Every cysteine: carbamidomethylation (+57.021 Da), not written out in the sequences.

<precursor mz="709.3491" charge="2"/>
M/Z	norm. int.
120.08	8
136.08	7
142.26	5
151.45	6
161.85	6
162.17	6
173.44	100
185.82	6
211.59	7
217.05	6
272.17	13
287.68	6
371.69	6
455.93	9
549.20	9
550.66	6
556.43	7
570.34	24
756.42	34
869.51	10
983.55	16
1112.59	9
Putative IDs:
1. SSMENLWGLQPR (0.99)
Molecular formula: C61H96N18O19S
Monoisotopic mass: 1416.6820 Da
Precursor mass error: +1.2 ppm
Matched intensity: 37%
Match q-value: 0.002
Protein's organism: Mus musculus
Neutral mass: 1416.684 Da
Order not shown by the fragments: S1-M3, G8-Q10, P11-R12
Marked peaks: 272.17 is y2 | 549.20 is b5 | 570.34 is y5 | 756.42 is y6 | 869.51 is y7 | 983.55 is y8 | 1112.59 is y9

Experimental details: The biological material was derived from Mus musculus. Recorded for this sample: material: testis lysate; treatment: SLX/SLXL1 antibody immunoprecipitation. Proteolysis: trypsin. Acquired with HCD fragmentation.